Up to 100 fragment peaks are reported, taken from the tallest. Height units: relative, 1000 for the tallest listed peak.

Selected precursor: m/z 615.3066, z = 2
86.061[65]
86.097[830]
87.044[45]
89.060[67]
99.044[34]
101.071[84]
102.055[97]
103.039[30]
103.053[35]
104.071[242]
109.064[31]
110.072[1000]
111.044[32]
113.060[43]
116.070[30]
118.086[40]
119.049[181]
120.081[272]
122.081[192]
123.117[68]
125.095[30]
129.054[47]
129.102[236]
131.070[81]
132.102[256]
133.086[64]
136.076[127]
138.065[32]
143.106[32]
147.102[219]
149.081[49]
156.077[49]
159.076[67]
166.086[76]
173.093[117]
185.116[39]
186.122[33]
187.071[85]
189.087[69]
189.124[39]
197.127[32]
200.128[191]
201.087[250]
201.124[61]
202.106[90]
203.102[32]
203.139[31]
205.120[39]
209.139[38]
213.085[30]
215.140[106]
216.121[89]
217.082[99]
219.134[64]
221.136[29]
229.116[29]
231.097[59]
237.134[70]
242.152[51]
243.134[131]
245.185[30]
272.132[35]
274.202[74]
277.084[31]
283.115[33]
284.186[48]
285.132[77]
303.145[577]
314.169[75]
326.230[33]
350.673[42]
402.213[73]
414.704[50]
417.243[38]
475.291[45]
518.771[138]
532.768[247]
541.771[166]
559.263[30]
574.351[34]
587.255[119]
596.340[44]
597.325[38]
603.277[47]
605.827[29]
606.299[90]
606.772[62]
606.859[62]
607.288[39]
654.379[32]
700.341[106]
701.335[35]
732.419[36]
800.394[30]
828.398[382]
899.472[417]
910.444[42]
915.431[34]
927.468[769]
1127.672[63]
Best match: RDWELQVHF
Chance of being right: 0.99
Close rivals: none in contention
Mods: none | Formula: C57H80N16O15 | Bond coverage: 6 of 8 | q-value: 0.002 | Protein: VIP36-like protein (LMAN2L, Q9H0V9) | Protein's organism: Homo sapiens | Precursor neutral mass: 1228.599 Da
Fragment ions: 86.097 -> imm L/I | 101.071 -> imm Q | 102.055 -> imm E | 110.072 -> imm H | 120.081 -> imm F | 166.086 -> y1+ | 209.139 -> internal-VH-CO | 215.140 -> internal-EL-CO | 237.134 -> internal-VH | 242.152 -> internal-LQ | 243.134 -> internal-EL | 272.132 -> b2+ | 285.132 -> y2-H2O+ | 303.145 -> y2+ | 350.673 -> b5++ | 402.213 -> y3+ | 414.704 -> b6++ | 532.768 -> b8++ | 559.263 -> a4+ | 587.255 -> b4+ | 606.299 -> parent-H2O++ | 700.341 -> b5+ | 828.398 -> b6+ | 899.472 -> a7+ | 910.444 -> b7-NH3+ | 927.468 -> b7+

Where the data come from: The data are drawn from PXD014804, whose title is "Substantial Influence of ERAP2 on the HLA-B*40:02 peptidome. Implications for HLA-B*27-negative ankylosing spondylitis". The origin of the sample is Homo sapiens. Sample details: strain: HMy2.C1R transfected with HLA-B*40:02; material: B lymphoblastoid cells; extract: HLA class I-bound peptides (W6/32 immunoaffinity, acid elution). There was no protease digestion in this experiment. Mass spectrometer: Q Exactive. Fragmentation method: HCD.